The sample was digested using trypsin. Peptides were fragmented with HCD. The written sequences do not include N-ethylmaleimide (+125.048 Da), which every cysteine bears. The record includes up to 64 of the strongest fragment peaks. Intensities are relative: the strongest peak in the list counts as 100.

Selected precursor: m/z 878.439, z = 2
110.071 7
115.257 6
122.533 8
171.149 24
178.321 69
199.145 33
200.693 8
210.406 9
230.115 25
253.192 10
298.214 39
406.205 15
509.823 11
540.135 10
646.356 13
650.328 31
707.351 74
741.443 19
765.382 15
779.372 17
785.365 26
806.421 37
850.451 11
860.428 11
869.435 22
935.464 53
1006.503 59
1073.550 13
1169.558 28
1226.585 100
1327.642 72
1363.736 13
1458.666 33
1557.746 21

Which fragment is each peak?
a2 (171.15); b2 (199.15); b3 (298.21); y4 (406.21); y6 (650.33); y7 (707.35); y15(2+) (779.37); y8 (806.42); prec-18(2+) (869.44); y9 (935.46); y10 (1006.50); y11 (1169.56); y12 (1226.59); y13 (1327.64); y14 (1458.67); y15 (1557.75)

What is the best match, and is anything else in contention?
VVVMTGYAEVGPFGSSR - very strong, 99%

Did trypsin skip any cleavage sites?
No missed cleavages.

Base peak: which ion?
The m/z 1226.585 peak is y12, meaning the last 12 residues (GYAEVGPFGSSR), charge 1+.

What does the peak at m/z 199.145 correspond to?
m/z 199.145, ion b2, the first 2 residues (VV), charge 1+.